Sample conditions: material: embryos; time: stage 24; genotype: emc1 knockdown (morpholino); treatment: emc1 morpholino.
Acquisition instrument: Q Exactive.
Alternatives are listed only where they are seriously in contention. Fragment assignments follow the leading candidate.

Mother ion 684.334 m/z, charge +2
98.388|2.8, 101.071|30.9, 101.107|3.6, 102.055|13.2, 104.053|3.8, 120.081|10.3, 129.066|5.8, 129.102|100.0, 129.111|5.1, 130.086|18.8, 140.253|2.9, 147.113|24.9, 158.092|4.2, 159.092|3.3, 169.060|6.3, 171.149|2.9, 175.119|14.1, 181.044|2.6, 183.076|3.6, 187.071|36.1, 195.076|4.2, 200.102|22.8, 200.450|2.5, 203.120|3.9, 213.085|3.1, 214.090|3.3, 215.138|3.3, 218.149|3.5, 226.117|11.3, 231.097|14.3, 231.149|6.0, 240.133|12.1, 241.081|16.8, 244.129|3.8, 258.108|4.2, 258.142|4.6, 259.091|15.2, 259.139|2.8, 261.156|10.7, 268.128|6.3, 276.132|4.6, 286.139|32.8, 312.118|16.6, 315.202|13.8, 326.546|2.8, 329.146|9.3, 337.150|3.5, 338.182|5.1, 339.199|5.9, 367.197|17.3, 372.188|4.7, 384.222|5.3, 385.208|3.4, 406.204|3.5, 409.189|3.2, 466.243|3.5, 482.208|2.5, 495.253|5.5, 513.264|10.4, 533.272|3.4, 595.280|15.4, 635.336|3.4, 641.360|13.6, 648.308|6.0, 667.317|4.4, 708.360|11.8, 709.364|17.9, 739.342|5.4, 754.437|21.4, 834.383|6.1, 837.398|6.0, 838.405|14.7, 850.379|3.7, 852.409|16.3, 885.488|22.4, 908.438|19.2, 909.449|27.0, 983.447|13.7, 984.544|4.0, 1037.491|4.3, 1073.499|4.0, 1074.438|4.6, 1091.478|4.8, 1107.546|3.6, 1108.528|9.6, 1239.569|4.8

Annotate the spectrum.
y1 +K = 147.113, y2 +A = 218.149, y3 +P = 315.202, y6 +KES(+79.97) = 739.342, b2 +EG = 187.071, b3 +V = 286.139, b4 +V = 385.208, y1-H2O = 129.102, y1-NH3 = 130.086, y4-H3PO4 = 384.222, y5-H3PO4 = 513.264, y6-H3PO4 = 641.360, y7-H3PO4 = 754.437, y8-H3PO4 = 885.488, y9-H3PO4 = 984.544, b2-H2O = 169.060, b3-H2O = 268.128, b4-H2O = 367.197, a1 = 102.055, a3 = 258.142, immonium K = 101.107, immonium M = 104.053

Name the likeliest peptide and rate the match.
EGVVMLKES(+79.97)PAK (confident, 99%)

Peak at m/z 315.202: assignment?
The identity of the m/z 315.202 peak is y3: the last 3 residues (PAK), charge 1+.

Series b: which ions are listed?
b2, b3 and b4.

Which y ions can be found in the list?
y1, y2, y3 and y6.